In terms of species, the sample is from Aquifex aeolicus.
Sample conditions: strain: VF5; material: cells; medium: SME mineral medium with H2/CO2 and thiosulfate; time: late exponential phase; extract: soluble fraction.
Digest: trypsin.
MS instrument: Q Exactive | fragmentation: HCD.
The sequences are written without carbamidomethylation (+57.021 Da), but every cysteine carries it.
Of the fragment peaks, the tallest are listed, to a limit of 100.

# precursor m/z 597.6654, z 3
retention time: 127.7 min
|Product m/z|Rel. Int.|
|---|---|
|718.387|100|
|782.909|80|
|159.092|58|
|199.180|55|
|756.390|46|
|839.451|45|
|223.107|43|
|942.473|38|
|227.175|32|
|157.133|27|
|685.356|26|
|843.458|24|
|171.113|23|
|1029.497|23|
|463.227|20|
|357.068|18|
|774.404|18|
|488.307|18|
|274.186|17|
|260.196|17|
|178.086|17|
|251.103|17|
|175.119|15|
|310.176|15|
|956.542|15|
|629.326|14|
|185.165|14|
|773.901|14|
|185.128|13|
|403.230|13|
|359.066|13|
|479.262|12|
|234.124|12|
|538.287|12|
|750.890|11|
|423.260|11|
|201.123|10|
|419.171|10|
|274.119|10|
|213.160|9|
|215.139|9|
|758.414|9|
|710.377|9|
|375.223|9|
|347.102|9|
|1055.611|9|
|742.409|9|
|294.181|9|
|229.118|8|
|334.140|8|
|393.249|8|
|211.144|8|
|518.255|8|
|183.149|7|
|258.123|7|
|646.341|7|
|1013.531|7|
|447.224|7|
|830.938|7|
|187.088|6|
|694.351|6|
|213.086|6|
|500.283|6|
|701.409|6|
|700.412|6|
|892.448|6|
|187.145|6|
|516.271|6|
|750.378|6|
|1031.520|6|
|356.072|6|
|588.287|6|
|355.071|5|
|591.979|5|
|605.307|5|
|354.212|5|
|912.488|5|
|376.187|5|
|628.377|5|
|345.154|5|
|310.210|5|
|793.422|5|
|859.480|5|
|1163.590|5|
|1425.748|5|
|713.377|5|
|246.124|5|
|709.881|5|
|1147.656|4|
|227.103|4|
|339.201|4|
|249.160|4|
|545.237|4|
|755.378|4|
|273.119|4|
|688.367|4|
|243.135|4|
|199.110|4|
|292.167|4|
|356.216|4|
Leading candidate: LLEPFRELFKDEVR
Estimated confidence: confident
Modified residues: none | Molecular formula: C83H131N21O23 | Share of listed intensity explained: 34% | Backbone bonds with an ion: 8 of 13 | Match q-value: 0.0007 | Source protein: GMP synthase [glutamine-hydrolyzing] (guaA, O66601) | Residues: 357-370 | Neutral mass: 1789.974 Da | Residues the ladder does not order: P4-L8, F9-K10
Assignments: 175.119 = y1 | 199.180 = a2 | 227.175 = b2 | 274.186 = y2 | 356.216 = b3 | 403.230 = y3 | 479.262 = y11^3 | 518.255 = y4 | 629.326 = y5-NH3 | 709.881 = y11-NH3^2 | 718.387 = y11^2 | 750.890 = b12-NH3^2 | 773.901 = y12-H2O^2 | 774.404 = y12-NH3^2 | 782.909 = y12^2 | 793.422 = y6 | 830.938 = y13-NH3^2 | 839.451 = y13^2
Probable co-eluting peptide: YSWAFDLYK, charge 2, m/z 596.79; its peaks: 251.103 = b2 | 310.176 = y2 | 423.260 = y3 | 538.287 = y4 | 685.356 = y5 | 756.390 = y6 | 942.473 = y7 | 1029.497 = y8